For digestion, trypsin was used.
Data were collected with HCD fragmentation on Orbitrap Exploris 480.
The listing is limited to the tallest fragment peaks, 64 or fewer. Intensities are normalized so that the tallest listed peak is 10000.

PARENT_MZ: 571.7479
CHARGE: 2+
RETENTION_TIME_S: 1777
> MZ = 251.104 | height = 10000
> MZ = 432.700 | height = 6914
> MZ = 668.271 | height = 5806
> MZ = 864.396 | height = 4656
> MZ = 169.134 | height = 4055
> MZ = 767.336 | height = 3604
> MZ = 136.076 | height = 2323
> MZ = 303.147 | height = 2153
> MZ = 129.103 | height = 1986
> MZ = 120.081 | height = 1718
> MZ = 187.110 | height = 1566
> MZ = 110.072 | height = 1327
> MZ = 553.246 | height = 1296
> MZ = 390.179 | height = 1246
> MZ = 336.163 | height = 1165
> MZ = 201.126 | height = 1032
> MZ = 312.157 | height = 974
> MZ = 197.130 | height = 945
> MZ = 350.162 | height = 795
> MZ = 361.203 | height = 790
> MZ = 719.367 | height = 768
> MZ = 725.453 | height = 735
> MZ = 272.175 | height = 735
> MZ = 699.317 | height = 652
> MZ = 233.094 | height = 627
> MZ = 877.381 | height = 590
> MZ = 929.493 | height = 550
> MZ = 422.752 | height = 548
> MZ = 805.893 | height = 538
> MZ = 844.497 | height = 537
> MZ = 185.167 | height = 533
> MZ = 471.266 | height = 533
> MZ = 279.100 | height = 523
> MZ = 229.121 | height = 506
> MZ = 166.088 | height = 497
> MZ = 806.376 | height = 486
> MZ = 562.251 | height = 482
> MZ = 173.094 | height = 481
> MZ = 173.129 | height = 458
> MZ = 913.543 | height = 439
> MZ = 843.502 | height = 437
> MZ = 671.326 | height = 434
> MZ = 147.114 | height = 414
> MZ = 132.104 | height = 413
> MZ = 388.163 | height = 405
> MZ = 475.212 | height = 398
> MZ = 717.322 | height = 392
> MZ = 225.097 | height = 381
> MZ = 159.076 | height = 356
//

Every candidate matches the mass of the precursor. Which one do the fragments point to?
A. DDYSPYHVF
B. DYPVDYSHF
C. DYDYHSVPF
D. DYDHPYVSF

Answer: B

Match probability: 0.99
Assignments:
mz,ion
110.07,Imm-H
120.08,Imm-F
136.08,Imm-Y
166.09,y(1)
169.13,internal PV-CO
197.13,internal PV
225.10,internal SH
251.10,a(2)
279.10,b(2)
303.15,y(2)
312.16,internal PVD
388.16,internal YSH
390.18,y(3)
432.70,y(7)^2
553.25,y(4)
562.25,internal PVDYS
668.27,y(5)
699.32,internal PVDYSH
767.34,y(6)
864.40,y(7)